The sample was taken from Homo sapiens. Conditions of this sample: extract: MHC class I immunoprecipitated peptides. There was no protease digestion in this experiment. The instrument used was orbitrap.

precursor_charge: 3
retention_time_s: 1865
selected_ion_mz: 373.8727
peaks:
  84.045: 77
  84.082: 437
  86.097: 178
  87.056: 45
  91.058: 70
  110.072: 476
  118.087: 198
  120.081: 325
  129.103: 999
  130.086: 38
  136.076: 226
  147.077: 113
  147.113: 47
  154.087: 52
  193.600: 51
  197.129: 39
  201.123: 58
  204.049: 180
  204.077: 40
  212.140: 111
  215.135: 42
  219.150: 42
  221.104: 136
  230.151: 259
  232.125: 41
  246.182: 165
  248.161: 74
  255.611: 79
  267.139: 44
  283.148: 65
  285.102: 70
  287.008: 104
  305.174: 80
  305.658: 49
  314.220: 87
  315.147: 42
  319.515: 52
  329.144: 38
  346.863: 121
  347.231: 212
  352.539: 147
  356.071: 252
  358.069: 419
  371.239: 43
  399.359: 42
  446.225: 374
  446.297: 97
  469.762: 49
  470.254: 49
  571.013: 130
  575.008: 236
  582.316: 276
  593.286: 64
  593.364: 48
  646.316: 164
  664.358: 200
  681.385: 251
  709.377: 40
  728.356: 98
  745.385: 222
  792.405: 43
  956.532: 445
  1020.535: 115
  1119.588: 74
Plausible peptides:
1. HM[+15.9949]KNFVTKV - very strong
Modifications: oxidation on M2; Calculated mass: 1118.5907 Da; Precursor error: +5.0 ppm; Backbone bonds with an ion: 6 of 8; From protein: Double-stranded RNA-binding protein Staufen homolog 1 (STAU1, O95793); Location: 212-220; Organism: Homo sapiens; Observed mass: 1118.596 Da; Order not fixed by the main ion series: H1-M2, K3-N4
Identified fragments:
mz,ion
84.082,immonium K-NH3
87.056,immonium N
110.072,immonium H
118.087,y_1
120.081,immonium F
215.135,y_4-NH3^2+
221.104,b_2-CH4SO
246.182,y_2
255.611,b_4-NH3^2+
285.102,b_2
329.144,b_5-NH3^2+
347.231,y_3
352.539,p-CH4SO^3+
446.297,y_4
593.364,y_5
709.377,b_6-CH4SO